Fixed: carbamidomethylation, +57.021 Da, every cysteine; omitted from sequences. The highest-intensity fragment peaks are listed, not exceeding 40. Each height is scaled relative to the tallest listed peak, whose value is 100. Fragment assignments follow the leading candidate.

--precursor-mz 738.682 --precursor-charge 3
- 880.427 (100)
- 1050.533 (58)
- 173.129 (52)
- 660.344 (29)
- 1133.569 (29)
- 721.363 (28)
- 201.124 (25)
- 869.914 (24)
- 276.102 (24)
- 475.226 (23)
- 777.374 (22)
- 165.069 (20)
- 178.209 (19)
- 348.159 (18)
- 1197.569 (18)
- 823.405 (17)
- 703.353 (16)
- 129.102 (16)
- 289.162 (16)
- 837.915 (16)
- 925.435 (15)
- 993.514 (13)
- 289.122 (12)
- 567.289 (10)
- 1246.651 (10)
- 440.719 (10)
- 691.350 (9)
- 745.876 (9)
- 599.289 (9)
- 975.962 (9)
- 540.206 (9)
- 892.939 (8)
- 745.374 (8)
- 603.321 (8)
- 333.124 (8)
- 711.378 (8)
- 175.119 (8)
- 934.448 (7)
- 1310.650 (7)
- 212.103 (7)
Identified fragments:
| m/z | ion |
|---|---|
| 175.119 | y1 |
| 289.162 | y2 |
| 475.226 | y4 |
| 603.321 | y5 |
| 660.344 | y6 |
| 823.405 | y7 |
| 880.427 | y8 |
| 440.719 | y8++ |
| 993.514 | y9 |
| 1050.533 | y10 |
| 1197.569 | y11 |
| 599.289 | y11++ |
| 1310.650 | y12 |
| 691.350 | y13++ |
| 777.374 | y15++ |
| 869.914 | y17++ |
| 201.124 | b2 |
| 348.159 | b3 |
| 1133.569 | y11-CH4SO |
| 567.289 | y11-CH4SO++ |
| 1246.651 | y12-CH4SO |
| 745.374 | y15-CH4SO++ |
| 837.915 | y17-CH4SO++ |
| 925.435 | y18-NH3++ |
| 173.129 | a2 |
| 276.102 | int. M[Oxidation]Q |
| 333.124 | int. M[Oxidation]QG |
| 745.876 | y15-CH4SO++ isotope |
Interpretation: SIM[Oxidation]QGQGDALM[Oxidation]GIGYGKGENR
Probability: 0.99
Modified residues: oxidation on M3 and oxidation on M11 | Theoretical neutral mass: 2213.0205 Da | Cleavages seen: 16 of 20

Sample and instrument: The material is from Borreliella burgdorferi. Conditions of this sample: run type: fraction series; strain: B31-5A4; extract: total proteome, high pH reversed-phase fractionation; fraction: fraction 2.